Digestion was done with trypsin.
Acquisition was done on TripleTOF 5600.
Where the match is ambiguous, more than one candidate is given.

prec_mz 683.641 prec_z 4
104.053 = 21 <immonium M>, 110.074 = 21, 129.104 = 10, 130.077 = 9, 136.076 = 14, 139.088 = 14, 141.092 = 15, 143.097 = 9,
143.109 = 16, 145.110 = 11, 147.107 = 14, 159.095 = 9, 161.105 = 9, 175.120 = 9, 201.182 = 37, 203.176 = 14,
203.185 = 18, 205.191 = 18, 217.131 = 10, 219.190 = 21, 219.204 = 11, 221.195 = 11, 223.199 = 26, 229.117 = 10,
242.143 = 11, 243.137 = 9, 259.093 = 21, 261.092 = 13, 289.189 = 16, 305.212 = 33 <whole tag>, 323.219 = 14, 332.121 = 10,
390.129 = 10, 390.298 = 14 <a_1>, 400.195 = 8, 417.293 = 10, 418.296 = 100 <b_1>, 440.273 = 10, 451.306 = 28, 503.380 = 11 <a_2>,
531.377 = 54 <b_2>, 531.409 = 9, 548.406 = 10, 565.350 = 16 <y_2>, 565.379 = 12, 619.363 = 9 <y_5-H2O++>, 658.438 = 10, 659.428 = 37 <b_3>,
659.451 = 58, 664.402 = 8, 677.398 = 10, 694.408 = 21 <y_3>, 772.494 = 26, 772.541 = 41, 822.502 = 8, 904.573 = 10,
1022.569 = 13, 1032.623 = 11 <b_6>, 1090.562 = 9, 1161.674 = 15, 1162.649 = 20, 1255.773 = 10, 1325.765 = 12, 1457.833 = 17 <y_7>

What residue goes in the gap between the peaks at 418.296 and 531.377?
The gap equals 113.081 and corresponds to leucine or isoleucine (L/I), which has a residue mass of 113.084.

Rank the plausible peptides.
1) (+304.21)-LIQLMEEIMAEK(+304.21)ENK(+304.21) - firm